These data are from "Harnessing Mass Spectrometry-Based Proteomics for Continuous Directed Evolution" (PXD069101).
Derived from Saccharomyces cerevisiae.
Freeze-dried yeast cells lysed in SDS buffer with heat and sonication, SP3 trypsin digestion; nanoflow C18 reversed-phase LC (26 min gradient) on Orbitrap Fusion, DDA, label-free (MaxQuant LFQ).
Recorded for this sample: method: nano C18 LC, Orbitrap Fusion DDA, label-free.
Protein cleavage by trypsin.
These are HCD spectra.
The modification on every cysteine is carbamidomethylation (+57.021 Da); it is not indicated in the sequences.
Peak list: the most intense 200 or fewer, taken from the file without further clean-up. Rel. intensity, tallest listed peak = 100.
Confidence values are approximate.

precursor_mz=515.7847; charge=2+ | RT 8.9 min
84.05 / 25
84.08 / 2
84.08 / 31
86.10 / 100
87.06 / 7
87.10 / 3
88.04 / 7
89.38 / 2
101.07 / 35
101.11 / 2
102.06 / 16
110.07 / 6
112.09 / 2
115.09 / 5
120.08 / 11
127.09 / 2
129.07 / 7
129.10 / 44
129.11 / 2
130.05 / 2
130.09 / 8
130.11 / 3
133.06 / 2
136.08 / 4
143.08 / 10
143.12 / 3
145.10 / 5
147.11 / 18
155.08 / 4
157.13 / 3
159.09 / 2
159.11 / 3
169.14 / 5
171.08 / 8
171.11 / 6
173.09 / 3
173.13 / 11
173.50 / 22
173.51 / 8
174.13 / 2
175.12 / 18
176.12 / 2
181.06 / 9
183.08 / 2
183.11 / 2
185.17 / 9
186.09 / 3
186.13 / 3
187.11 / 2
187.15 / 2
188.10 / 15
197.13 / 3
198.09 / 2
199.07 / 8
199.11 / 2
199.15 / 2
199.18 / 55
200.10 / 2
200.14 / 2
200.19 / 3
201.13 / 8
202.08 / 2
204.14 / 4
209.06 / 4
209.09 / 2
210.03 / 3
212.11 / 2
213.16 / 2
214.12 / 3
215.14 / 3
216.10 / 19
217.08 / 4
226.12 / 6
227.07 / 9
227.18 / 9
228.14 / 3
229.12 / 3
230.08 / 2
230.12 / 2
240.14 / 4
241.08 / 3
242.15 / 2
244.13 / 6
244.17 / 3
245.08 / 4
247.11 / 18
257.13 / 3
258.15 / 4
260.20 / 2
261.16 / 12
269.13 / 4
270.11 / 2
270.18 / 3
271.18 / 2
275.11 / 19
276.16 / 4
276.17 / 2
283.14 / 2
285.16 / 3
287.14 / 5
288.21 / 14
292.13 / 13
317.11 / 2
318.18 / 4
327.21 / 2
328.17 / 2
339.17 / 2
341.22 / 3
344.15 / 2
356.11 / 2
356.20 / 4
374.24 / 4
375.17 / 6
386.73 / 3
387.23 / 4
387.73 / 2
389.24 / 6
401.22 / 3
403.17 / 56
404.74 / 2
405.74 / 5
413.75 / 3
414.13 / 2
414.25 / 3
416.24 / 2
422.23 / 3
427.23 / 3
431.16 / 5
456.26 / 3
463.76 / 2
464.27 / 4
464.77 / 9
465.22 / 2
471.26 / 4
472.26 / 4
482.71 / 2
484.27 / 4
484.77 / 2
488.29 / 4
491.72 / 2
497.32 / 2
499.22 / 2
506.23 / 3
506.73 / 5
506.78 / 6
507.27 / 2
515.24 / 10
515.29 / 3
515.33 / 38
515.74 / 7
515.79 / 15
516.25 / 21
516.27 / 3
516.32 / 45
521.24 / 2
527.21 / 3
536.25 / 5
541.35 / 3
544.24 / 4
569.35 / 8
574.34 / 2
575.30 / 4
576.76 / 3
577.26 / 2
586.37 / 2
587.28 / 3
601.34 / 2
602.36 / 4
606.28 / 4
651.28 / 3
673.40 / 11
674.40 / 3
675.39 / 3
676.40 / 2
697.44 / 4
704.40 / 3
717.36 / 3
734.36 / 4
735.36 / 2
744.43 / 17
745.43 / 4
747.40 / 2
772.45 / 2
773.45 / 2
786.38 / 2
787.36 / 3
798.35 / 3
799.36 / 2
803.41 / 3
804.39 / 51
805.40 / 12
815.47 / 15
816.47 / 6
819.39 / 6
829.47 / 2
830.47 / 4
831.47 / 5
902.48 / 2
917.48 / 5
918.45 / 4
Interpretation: LISNDNINK, 99%
Modifications: none; Chemical formula: C43H75N13O16; Theoretical neutral mass: 1029.5455 Da; Mass error: +9.1 ppm; Bond coverage: 7 of 8; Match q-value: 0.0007; Protein match: AP-3 complex subunit delta (APL5, Q08951); Residues: 498-506; Protein's organism: Saccharomyces cerevisiae
Assigned peaks: immonium K-NH3 (84.08), immonium L/I (86.10), immonium N (87.06), immonium L/I isotope (87.10), immonium D (88.04), immonium K (101.11), y1-H2O (129.10), y1-NH3 (130.09), y1 (147.11), a2 (199.18), a2 isotope (200.19), b2 (227.18), y2-NH3 (244.13), y2 (261.16), int. SND (317.11), y3 (374.24), int. SNDN (431.16), y4-NH3 (471.26), y4 (488.29), precursor-H2O++ (506.78), precursor-NH3++ (507.27), precursor++ (515.79), y6 (717.36), y7-H2O (786.38), y7-NH3 (787.36), y7 (804.39), y7 isotope (805.40), y8 (917.48)